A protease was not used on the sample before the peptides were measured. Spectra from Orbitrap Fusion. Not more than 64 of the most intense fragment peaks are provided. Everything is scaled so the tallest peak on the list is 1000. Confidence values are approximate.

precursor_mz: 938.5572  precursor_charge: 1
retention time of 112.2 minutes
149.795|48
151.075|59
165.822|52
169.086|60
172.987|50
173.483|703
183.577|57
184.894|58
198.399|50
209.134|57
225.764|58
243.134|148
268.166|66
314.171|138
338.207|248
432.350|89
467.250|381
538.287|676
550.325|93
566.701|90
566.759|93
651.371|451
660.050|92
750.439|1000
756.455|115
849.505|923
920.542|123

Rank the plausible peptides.
[-17.0265]-QLLEAIVVA [very high, 99%]

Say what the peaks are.
243.134: LE internal
314.171: LEA internal
338.207: b3
467.250: b4
538.287: b5
651.371: b6
750.439: b7
849.505: b8
920.542: precursor-18